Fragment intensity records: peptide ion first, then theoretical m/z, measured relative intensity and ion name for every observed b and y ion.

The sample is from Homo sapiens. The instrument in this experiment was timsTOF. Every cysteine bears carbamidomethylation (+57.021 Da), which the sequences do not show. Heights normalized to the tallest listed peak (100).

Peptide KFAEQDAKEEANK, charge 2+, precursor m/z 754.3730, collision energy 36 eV
332.193 / 77 y3
476.250 / 89 b4
590.278 / 46 y5
604.309 / 77 b5
719.336 / 100 b6
789.410 / 54 y7
790.373 / 39 b7
904.437 / 35 y8
1047.510 / 35 b9
1161.538 / 34 y10
1176.553 / 42 b10
1232.575 / 47 y11
1247.590 / 31 b11

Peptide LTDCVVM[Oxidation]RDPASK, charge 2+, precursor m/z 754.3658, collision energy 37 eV
234.145 / 17 y2
305.182 / 14 y3
402.235 / 100 y4
517.262 / 15 y5
589.265 / 10 b5
673.363 / 14 y6
688.333 / 16 b6
820.398 / 9 y7
919.467 / 17 y8
991.470 / 11 b8
1018.535 / 9 y9
1106.497 / 27 b9
1274.587 / 7 b11
1293.593 / 12 y11

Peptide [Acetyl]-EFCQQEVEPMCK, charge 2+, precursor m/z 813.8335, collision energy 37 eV
479.159 / 54 b3
535.237 / 100 y4
607.218 / 27 b4
664.279 / 46 y5
735.277 / 20 b5
763.348 / 45 y6
864.319 / 31 b6
892.390 / 33 y7
963.388 / 39 b7
1020.449 / 40 y8
1092.430 / 28 b8
1148.507 / 53 y9
1308.538 / 58 y10

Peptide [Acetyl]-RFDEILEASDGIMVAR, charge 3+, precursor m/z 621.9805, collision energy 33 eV
246.156 / 39 y2
345.224 / 28 y3
408.716 / 8 b6(2+)
460.237 / 28 y9(2+)
461.214 / 15 b3
473.237 / 27 b7(2+)
476.265 / 75 y4
508.756 / 18 b8(2+)
552.272 / 27 b9(2+)
581.300 / 31 y11(2+)
589.349 / 11 y5
590.257 / 46 b4
646.370 / 62 y6
702.364 / 7 y13(2+)
703.341 / 100 b5
761.397 / 17 y7
816.425 / 53 b6
848.429 / 36 y8
919.467 / 59 y9
945.468 / 37 b7
1016.505 / 27 b8
1048.509 / 21 y10
1103.537 / 18 b9
1161.593 / 8 y11
1218.564 / 9 b10
1275.585 / 15 b11

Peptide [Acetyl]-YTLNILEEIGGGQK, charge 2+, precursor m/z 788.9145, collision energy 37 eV
307.129 / 26 b2
332.193 / 22 y3
389.214 / 11 y4
420.213 / 45 b3
446.236 / 72 y5
534.256 / 65 b4
559.320 / 58 y6
647.340 / 47 b5
688.362 / 41 y7
760.424 / 15 b6
817.405 / 69 y8
889.467 / 13 b7
930.489 / 100 y9
1018.509 / 24 b8
1043.573 / 35 y10
1157.616 / 26 y11
1270.700 / 26 y12
1371.748 / 16 y13

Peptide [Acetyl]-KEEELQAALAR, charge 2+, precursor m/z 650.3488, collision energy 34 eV
300.155 / 35 b2
359.240 / 26 y3
429.198 / 98 b3
430.277 / 52 y4
501.314 / 34 y5
558.241 / 65 b4
629.373 / 77 y6
671.325 / 42 b5
742.457 / 62 y7
799.383 / 83 b6
870.420 / 38 b7
871.500 / 100 y8
941.457 / 34 b8
1000.542 / 47 y9
1054.542 / 55 b9
1125.579 / 34 b10
1129.585 / 85 y10

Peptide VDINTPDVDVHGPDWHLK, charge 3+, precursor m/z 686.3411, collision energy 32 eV
397.256 / 50 y3
442.230 / 75 b4
495.251 / 62 y8(2+)
543.277 / 100 b5
544.785 / 48 y9(2+)
583.335 / 79 y4
602.299 / 91 y10(2+)
651.833 / 38 y11(2+)
757.873 / 55 y13(2+)
808.397 / 57 y14(2+)
852.436 / 47 y7
865.418 / 94 y15(2+)
921.960 / 78 y16(2+)
979.474 / 39 y17(2+)
989.495 / 33 y8
1088.564 / 46 y9
1302.659 / 27 y11
1417.686 / 57 y12
1514.739 / 59 y13

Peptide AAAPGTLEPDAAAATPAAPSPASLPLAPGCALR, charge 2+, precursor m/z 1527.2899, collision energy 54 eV
582.325 / 87 b7
673.345 / 83 y6
711.367 / 33 b8
923.447 / 27 b10
954.519 / 100 y9
994.484 / 41 b11
1065.521 / 55 b12
1207.595 / 55 b14
1308.643 / 55 b15
1322.725 / 51 y13
1476.733 / 49 b17
1506.810 / 92 y15

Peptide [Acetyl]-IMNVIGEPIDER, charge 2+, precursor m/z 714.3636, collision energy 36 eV
287.142 / 33 b2
304.162 / 33 y2
401.185 / 100 b3
419.188 / 29 y3
500.254 / 89 b4
613.338 / 73 b5
629.325 / 93 y5
670.359 / 14 b6
758.368 / 13 y6
799.402 / 17 b7
815.389 / 96 y7
928.473 / 96 y8
1027.542 / 22 y9
1141.585 / 38 y10